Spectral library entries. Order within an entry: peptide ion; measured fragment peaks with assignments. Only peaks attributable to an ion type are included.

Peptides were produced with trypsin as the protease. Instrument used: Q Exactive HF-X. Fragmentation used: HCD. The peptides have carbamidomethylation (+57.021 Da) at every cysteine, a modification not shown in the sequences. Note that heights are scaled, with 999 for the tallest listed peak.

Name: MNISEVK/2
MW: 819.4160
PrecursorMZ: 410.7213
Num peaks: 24
102.057 118 imm E
104.055 999 imm M
129.104 275 y1-H2O
130.088 199 y1-NH3
147.115 395 y1
173.131 79 internal IS-CO
200.142 74 internal NI-CO
201.127 48 internal IS
217.085 73 internal SE
218.099 43 a2
228.138 87 internal NI
228.174 51 y2-H2O
229.067 93 b2-NH3
246.094 301 b2
246.185 417 y2
312.159 70 internal ISE-H2O
316.154 40 internal SEV
330.170 53 internal ISE
357.218 71 y3-H2O
375.229 48 y3
462.262 367 y4
575.348 349 y5
672.367 176 y6-NH3
689.393 404 y6
Estimated probability: 0.99

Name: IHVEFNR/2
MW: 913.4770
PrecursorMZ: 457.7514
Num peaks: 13
102.057 70 imm E
110.073 585 imm H
120.083 163 imm F
158.095 57 y1-NH3
175.122 243 y1
223.159 204 a2
251.154 537 b2
350.223 94 b3
401.210 831 y6++
436.234 148 y3
565.281 440 y4
664.351 999 y5
801.409 66 y6
Estimated probability: 0.99

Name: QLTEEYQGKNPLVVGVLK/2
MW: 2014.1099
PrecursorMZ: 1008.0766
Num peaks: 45
129.104 123 y1-H2O
130.088 45 y1-NH3
147.115 137 y1
214.158 132 a2
231.100 63 internal TE
242.154 146 b2
242.189 46 y2-H2O
256.169 50 internal VVG
259.096 46 internal EE
260.200 260 y2
325.192 49 b3-H2O
326.175 75 b3-NH3
343.202 68 b3
359.269 63 y3
360.145 103 internal TEE
416.293 453 y4
454.236 58 b4-H2O
455.221 68 b4-NH3
472.246 48 b4
515.362 368 y5
583.280 58 b5-H2O
584.266 122 b5-NH3
601.292 95 b5
614.432 105 y6
742.391 46 b13-NH3++
746.347 48 b6-H2O
747.332 49 b6-NH3
750.901 57 b13++
764.353 66 b6
824.572 207 y8
828.949 54 b15++
829.450 67 b15++ M+1
887.503 120 y16++
888.003 152 y16++ M+1
892.417 47 b7
938.616 170 y9
999.073 329 p-H2O++
999.568 999 p-NH3++
1066.716 54 y10
1123.735 229 y11
1174.557 79 b10-NH3
1191.581 45 b10
1234.779 43 y12-NH3
1251.800 98 y12
1414.860 105 y13
Estimated probability: 0.99

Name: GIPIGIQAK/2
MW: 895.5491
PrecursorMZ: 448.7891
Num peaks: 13
101.073 118 imm Q
129.104 306 y1-H2O
130.088 161 y1-NH3
143.120 701 a2
147.115 270 y1
171.115 115 b2
218.153 95 y2
268.169 93 b3
346.216 95 y3
363.734 999 y7++
516.321 996 y5
629.407 415 y6
726.463 357 y7
Estimated probability: 0.99

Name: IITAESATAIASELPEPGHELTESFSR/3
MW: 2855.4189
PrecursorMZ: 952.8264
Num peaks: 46
145.099 68 internal TA-CO
173.095 175 internal TA
175.122 77 y1
199.183 999 a2
215.142 72 internal IT
227.179 580 b2
270.112 60 internal AES-H2O
286.182 59 internal ITA
288.123 89 internal AES
302.139 170 internal TAE
310.216 128 b3-H2O
313.156 62 y5++
328.228 231 b3
381.255 162 b4-H2O
399.268 91 b4
401.210 105 internal IASE
415.226 185 internal ITAE
496.259 103 y4
528.313 79 b5
630.312 408 y11++
668.373 85 b7-H2O
686.380 80 b7
726.351 59 y6
743.362 519 y13++
769.420 60 b8-H2O
799.905 217 y14++
839.438 82 y7
840.456 106 b9-H2O
864.432 62 y15++
907.944 221 y16++
943.464 414 y17++
947.159 90 p-NH3+++
968.480 79 y8
1000.005 328 y18++
1035.526 236 y19++
1086.051 314 y20++
1121.576 150 y21++
1156.570 74 y22-NH3++
1165.092 282 y22++
1229.612 164 y23++
1259.619 489 y11
1265.133 145 y24++
1306.650 70 y25-H2O++
1315.641 380 y25++
1485.718 806 y13
1598.803 104 y14
Estimated probability: 0.99